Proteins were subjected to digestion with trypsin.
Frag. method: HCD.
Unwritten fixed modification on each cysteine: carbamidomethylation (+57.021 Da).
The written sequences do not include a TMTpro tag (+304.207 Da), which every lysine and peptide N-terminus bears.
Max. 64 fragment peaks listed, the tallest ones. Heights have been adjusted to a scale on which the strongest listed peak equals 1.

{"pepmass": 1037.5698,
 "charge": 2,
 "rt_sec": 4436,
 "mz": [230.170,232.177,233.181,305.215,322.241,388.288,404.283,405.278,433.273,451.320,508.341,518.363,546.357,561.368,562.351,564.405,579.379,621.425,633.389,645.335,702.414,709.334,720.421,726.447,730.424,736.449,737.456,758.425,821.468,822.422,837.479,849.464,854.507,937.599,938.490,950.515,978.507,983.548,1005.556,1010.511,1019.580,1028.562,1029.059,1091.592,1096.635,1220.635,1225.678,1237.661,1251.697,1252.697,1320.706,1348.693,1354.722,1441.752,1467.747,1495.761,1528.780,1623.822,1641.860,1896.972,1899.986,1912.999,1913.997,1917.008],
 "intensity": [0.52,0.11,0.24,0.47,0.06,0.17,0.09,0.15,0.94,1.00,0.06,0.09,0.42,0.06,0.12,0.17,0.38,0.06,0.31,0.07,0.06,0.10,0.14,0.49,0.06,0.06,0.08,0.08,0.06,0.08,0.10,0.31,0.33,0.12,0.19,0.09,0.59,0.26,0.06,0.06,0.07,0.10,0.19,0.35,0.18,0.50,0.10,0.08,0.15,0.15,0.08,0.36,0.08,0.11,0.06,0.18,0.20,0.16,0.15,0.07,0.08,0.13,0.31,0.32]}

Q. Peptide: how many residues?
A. 12 residues long.

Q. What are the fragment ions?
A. 451.32 is y1 +K, 579.38 is y2 +Q, 726.45 is y3 +F, 854.51 is y4 +Q, 983.55 is y5 +E, 1096.64 is y6 +L, 1225.68 is y7 +E, 1354.72 is y8 +E, 1441.75 is y9 +S, 1528.78 is y10 +S, 1641.86 is y11 +L, 433.27 is b1 +Q, 546.36 is b2 +L, 633.39 is b3 +S, 720.42 is b4 +S, 849.46 is b5 +E, 978.51 is b6 +E, 1091.59 is b7 +L, 1220.64 is b8 +E, 1348.69 is b9 +Q, 1495.76 is b10 +F, 1623.82 is b11 +Q, 561.37 is y2-18, 562.35 is y2-17, 837.48 is y4-17, 702.41 is b4-18, 405.28 is a1, 518.36 is a2, 821.47 is a5, 950.52 is a6, 1320.71 is a9, 1028.56 is prec-18(2+), 1029.06 is prec-17(2+), 305.22 is intact tag

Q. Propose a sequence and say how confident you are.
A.
- QLSSEELEQFQK	confident, 99%

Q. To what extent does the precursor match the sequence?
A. Error in ppm: +0.5 (calculated m/z 1037.5692).

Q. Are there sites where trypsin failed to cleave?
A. No site was missed.

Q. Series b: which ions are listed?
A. b1, b2, b3, b4, b5, b6, b7, b8, b9, b10 and b11.